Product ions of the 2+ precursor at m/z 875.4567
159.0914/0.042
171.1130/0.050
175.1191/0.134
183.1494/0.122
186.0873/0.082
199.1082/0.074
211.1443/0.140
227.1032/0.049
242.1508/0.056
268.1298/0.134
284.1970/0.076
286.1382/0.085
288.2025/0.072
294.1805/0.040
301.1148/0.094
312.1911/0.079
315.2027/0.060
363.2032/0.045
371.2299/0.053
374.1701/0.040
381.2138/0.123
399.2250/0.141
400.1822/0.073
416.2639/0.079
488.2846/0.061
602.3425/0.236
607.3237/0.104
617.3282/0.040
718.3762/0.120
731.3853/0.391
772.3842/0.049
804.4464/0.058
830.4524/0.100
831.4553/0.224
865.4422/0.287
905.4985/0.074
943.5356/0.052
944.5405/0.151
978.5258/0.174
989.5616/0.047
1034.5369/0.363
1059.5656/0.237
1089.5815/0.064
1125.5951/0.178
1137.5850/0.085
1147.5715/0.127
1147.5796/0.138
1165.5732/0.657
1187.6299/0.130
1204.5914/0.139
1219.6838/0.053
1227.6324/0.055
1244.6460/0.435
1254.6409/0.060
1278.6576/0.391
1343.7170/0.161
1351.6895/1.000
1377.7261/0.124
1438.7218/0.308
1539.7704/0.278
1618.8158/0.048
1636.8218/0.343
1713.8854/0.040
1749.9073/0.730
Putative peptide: LPTSPEFLFTEEALR
ID confidence: 99%
PTMs: none; Elemental formula: C81H124N18O25; Error: +0.2 ppm; Cleavages seen: 13 of 14; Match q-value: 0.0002
Assignments:
159.0914/0.042 = ?
171.1130/0.050 = ?
175.1191/0.134 = y1
183.1494/0.122 = a2
186.0873/0.082 = ?
199.1082/0.074 = ?
211.1443/0.140 = b2
227.1032/0.049 = ?
242.1508/0.056 = ?
268.1298/0.134 = int PTS-H2O
284.1970/0.076 = a3
286.1382/0.085 = int PTS
288.2025/0.072 = y2
294.1805/0.040 = b3-H2O
301.1148/0.094 = ?
312.1911/0.079 = b3
315.2027/0.060 = ?
363.2032/0.045 = ?
371.2299/0.053 = a4
374.1701/0.040 = int PEF
381.2138/0.123 = b4-H2O
399.2250/0.141 = b4
400.1822/0.073 = ?
416.2639/0.079 = ?
488.2846/0.061 = y4
602.3425/0.236 = ?
607.3237/0.104 = ?
617.3282/0.040 = y5
718.3762/0.120 = y6
731.3853/0.391 = ?
772.3842/0.049 = b7
804.4464/0.058 = ?
830.4524/0.100 = ?
831.4553/0.224 = ?
865.4422/0.287 = y7
905.4985/0.074 = ?
943.5356/0.052 = ?
944.5405/0.151 = ?
978.5258/0.174 = y8
989.5616/0.047 = ?
1034.5369/0.363 = ?
1059.5656/0.237 = ?
1089.5815/0.064 = ?
1125.5951/0.178 = y9
1137.5850/0.085 = ?
1147.5715/0.127 = ?
1147.5796/0.138 = ?
1165.5732/0.657 = ?
1187.6299/0.130 = ?
1204.5914/0.139 = ?
1219.6838/0.053 = ?
1227.6324/0.055 = ?
1244.6460/0.435 = ?
1254.6409/0.060 = y10
1278.6576/0.391 = ?
1343.7170/0.161 = ?
1351.6895/1.000 = y11
1377.7261/0.124 = ?
1438.7218/0.308 = y12
1539.7704/0.278 = y13
1618.8158/0.048 = y14-H2O
1636.8218/0.343 = y14
1713.8854/0.040 = ?
1749.9073/0.730 = parent

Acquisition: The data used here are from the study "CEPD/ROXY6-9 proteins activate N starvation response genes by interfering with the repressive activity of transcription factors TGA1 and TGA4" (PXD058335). The sample originates from Arabidopsis thaliana. Enzyme: trypsin. Instrument of acquisition: Q Exactive HF. The peak lists were processed by MaxQuant, which moves fragments of known charge to their 1+ m/z.